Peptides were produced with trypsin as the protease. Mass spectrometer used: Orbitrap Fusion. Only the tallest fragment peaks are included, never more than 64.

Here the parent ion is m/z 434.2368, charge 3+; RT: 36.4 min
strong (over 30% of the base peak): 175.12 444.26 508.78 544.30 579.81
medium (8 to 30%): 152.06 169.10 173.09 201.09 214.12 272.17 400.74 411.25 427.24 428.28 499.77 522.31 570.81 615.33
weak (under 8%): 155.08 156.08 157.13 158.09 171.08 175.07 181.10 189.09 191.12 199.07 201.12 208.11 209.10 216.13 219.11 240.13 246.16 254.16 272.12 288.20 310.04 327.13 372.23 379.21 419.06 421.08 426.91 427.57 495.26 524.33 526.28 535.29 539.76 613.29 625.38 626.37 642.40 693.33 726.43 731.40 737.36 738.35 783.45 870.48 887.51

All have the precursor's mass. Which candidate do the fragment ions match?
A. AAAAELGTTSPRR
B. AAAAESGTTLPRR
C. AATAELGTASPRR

AAAAESGTTLPRR, candidate B.

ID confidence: near certain
Assigned peaks: [(175.12, "y1"), (428.28, "y3"), (642.40, "y5"), (372.23, "y6^2"), (400.74, "y7^2"), (887.51, "y8"), (444.26, "y8^2"), (508.78, "y9^2"), (544.30, "y10^2"), (579.81, "y11^2"), (615.33, "y12^2"), (214.12, "b3"), (158.09, "y1-NH3"), (411.25, "y3-NH3"), (524.33, "y4-NH3"), (625.38, "y5-NH3"), (726.43, "y6-NH3"), (783.45, "y7-NH3"), (870.48, "y8-NH3"), (499.77, "y9-H2O^2"), (535.29, "y10-H2O^2"), (570.81, "y11-H2O^2"), (173.09, "AE-CO internal"), (201.09, "AE internal"), (254.16, "PR internal"), (272.12, "AAE internal")]